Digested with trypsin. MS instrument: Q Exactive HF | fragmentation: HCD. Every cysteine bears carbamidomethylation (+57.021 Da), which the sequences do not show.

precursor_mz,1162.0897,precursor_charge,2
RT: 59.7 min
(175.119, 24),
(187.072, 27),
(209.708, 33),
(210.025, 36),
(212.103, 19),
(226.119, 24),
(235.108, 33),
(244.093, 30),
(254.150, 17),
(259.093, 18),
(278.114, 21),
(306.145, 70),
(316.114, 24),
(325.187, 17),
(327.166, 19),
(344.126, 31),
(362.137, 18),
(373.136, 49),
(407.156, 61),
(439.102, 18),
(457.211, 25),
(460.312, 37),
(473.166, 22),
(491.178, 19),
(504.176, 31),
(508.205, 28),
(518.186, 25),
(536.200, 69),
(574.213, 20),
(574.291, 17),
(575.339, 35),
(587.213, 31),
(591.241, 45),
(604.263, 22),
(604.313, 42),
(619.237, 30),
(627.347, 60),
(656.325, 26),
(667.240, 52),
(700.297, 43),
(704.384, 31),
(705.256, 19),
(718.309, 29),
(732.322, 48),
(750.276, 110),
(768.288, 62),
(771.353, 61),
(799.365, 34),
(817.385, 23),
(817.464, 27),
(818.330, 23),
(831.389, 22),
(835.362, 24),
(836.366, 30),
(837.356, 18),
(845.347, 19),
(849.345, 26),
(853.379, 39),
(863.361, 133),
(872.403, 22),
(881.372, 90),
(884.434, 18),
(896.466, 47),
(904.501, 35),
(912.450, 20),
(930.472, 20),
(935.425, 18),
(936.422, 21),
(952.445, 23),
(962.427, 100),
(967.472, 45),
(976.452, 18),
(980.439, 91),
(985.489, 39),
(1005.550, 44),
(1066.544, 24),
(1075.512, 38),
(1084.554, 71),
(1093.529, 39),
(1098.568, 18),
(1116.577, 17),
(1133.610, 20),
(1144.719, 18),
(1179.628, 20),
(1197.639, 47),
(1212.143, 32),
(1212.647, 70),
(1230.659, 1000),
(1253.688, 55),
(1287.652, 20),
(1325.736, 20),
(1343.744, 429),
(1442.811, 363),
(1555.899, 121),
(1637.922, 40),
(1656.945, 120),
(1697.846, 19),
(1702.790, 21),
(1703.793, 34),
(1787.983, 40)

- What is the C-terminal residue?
  That is lysine (K).

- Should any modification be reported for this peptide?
  None to report.

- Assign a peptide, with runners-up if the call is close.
  YGGEEMTIVLPQTSLEDTLVK
Probability: 99%
Other candidates: none found

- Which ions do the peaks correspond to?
  187.072: GE internal, 226.119: PQ internal, 244.093: GGE internal, 259.093: EE internal, 278.114: b3+, 316.114: GEE internal, 327.166: PQT internal, 344.126: EMT-H2O internal, 362.137: EMT internal, 373.136: GGEE internal, 407.156: b4+, 460.312: y4+, 491.178: EEMT internal, 508.205: a5+, 518.186: b5-H2O+, 536.200: b5+, 575.339: y5+, 656.325: PQTSLE internal, 667.240: b6+, 704.384: y6+, 750.276: b7-H2O+, 768.288: b7+, 817.464: y7+, 853.379: a8+, 863.361: b8-H2O+, 881.372: b8+, 904.501: y8+, 952.445: a9+, 962.427: b9-H2O+, 980.439: b9+, 1005.550: y9+, 1075.512: b10-H2O+, 1093.529: b10+, 1116.577: y10-NH3+, 1133.610: y10+, 1212.647: y11-H2O+, 1230.659: y11+, 1325.736: y12-H2O+, 1343.744: y12+, 1442.811: y13+, 1555.899: y14+, 1656.945: y15+, 1787.983: y16+

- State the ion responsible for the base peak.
  Assignment for m/z 1230.659: y11+, i.e. the last 11 residues (PQTSLEDTLVK), charge 1+.